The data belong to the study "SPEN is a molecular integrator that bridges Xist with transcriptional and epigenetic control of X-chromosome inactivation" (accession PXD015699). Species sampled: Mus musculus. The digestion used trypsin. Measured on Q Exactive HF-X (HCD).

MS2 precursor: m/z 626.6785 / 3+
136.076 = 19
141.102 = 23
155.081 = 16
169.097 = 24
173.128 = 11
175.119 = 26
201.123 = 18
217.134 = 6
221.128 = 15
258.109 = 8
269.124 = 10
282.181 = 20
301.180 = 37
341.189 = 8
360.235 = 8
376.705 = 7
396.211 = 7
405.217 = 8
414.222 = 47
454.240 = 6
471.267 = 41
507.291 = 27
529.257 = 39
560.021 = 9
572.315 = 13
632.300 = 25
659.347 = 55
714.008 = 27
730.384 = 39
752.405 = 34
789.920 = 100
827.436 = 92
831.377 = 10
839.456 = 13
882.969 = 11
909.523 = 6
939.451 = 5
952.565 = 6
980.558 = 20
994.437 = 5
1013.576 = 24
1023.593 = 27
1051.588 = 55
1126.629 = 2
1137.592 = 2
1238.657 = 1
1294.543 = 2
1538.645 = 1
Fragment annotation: 175.119 = y1 +R; 471.267 = y4 +PAQ; 572.315 = y5 +T; 659.347 = y6 +S; 730.384 = y7 +A; 827.436 = y8 +P; 414.222 = y8^2; 1137.592 = y12; 1238.657 = y13 +T; 789.920 = y16^2 +PSR; 839.456 = y17^2 +V; 882.969 = y18^2 +S; 201.123 = b2 +LS; 909.523 = b9; 980.558 = b10 +A; 1051.588 = b11 +A; 454.240 = y4-NH3; 405.217 = y8-H2O^2; 282.181 = b3-H2O; 173.128 = a2; 1023.593 = a11; 141.102 = internal-PA-CO; 169.097 = internal-PA
Potential peptides:
1) LSVPSRTPAAAPASTPAQR, firm, 99%
Mods: none | Molecular formula: C80H136N26O26 | Theoretical neutral mass: 1877.0119 Da | Mass error: +0.9 ppm | Intensity explained: 65% | Bond coverage: 13 of 18 | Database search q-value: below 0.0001 | Source protein: DNA repair protein XRCC1 (Xrcc1, Q60596) | Species: Mus musculus | Observed mass: 1877.014 Da | Stretches of unproven order: P4-R6, P8-A9, P16-Q18